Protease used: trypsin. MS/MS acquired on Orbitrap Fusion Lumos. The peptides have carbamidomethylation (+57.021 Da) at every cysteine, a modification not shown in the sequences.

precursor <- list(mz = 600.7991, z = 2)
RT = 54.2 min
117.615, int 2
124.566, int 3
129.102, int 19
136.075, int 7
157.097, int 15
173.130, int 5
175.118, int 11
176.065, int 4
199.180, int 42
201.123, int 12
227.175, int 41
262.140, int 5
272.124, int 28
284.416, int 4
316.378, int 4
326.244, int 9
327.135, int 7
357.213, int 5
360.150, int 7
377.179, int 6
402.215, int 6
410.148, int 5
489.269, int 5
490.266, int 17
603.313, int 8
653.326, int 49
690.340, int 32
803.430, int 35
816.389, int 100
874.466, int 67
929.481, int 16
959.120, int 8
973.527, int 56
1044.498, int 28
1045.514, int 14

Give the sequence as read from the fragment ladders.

The precursor at m/z 600.7991 with charge 2+ has a neutral mass of 1199.584 Da.

y series, read from the C-terminus, beginning at water plus a proton (19.018):
y1 175.118: +156.100 = R
y3 377.179: +202.061 = a gap, perhaps A + M, or D + S
y4 490.266: +113.087 = L/I
y5 653.326: +163.060 = Y
y6 816.389: +163.063 = Y
y7 929.481: +113.092 = L/I
y8 1044.498: +115.017 = D
MH+ minus the last y ion: 156.09 = a gap, perhaps R, or G + V

The b series is read from the N-terminus and starts from a proton (1.007):
b(n) 157.097: +156.090 = a gap, perhaps R, or G + V
b(n) 272.124: +115.027 = D

These steps get as far as [156.090 Da]DLYYL[202.061 Da]R, leaving the gaps open. L = Leu or Ile.

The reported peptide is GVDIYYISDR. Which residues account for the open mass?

GV accounts for the 156.090 gap (calc. 156.090).
SD accounts for the 202.061 gap (calc. 202.059).
Calculated mass 1199.582 Da; observed 1199.584 Da.

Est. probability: 0.99
Assigned peaks: 129.10 -> a2; 136.08 -> imm. Y; 157.10 -> b2; 173.13 -> internal-IS-CO; 175.12 -> y1; 201.12 -> internal-IS; 272.12 -> b3; 327.14 -> internal-YY; 360.15 -> y3-NH3; 377.18 -> y3; 490.27 -> y4; 653.33 -> y5; 816.39 -> y6; 929.48 -> y7; 1044.50 -> y8
Probably mixed in: LLVALSNNLDK/2 at m/z 600.35, with 227.18 -> b2; 262.14 -> y2; 326.24 -> b3; 489.27 -> y4; 603.31 -> y5; 690.34 -> y6; 803.43 -> y7; 874.47 -> y8; 973.53 -> y9